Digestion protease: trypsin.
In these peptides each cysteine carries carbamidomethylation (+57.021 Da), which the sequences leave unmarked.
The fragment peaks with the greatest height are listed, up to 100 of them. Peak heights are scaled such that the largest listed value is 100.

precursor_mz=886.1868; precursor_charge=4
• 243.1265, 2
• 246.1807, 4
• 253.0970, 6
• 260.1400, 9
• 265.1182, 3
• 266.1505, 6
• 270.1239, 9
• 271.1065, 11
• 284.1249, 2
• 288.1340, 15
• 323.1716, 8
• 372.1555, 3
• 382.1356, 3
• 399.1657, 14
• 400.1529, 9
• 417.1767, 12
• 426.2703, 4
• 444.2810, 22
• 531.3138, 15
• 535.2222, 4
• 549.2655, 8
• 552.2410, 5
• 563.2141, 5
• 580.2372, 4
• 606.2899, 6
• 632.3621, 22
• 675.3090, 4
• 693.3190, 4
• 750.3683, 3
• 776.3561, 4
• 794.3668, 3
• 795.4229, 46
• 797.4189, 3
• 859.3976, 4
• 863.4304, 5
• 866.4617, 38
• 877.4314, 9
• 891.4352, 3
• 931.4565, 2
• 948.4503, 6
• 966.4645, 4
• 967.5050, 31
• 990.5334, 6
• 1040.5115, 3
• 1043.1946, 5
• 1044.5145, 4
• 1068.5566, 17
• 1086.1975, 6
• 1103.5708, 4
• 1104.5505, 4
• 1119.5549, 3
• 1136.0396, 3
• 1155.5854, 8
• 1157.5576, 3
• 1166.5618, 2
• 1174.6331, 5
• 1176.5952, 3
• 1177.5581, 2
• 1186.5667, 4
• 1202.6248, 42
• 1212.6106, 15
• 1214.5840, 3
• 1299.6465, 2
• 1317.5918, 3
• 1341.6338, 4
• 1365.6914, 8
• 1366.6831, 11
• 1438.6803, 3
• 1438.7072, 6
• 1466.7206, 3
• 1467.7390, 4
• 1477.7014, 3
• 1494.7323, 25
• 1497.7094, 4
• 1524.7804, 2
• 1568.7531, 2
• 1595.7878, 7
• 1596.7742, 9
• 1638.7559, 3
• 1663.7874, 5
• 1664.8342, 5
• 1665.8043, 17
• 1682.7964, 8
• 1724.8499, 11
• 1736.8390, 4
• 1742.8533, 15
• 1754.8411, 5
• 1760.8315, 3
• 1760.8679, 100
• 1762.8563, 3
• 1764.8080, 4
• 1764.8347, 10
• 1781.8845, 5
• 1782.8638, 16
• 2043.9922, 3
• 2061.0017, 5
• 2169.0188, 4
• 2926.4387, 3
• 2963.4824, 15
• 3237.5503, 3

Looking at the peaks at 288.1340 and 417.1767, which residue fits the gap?
For a gap of 129.0427, the match is glutamate (E), with residue mass 129.0426.

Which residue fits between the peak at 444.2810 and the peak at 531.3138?
The interval measures 87.0328 and matches serine (S), residue mass 87.0320.

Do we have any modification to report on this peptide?
No, none to report.

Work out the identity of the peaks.
246.1807 y_2; 260.1400 a_2; 265.1182 YT internal; 266.1505 PPA internal; 270.1239 b_2-H2O; 284.1249 GPE internal; 288.1340 b_2; 323.1716 PPAG internal; 399.1657 b_3-H2O; 417.1767 b_3; 426.2703 y_4-H2O; 444.2810 y_4; 531.3138 y_5; 549.2655 PPAGPE internal; 552.2410 a_4; 580.2372 b_4; 632.3621 y_6; 795.4229 y_7; 866.4617 y_8; 891.4352 b_15 2+; 967.5050 y_9; 1068.5566 y_10; 1155.5854 y_11; 1212.6106 y_12; 1438.7072 y_14; 1477.7014 y_15-H2O; 1497.7094 b_28-NH3 2+; 1682.7964 b_14; 1742.8533 y_18-H2O; 1760.8679 y_18; 1764.8347 b_15-NH3; 3237.5503 y_31-NH3

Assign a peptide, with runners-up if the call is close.
WTEYPDIANALRDHVPPAGPEGSTTAYTSPTVK
Conf.: very strong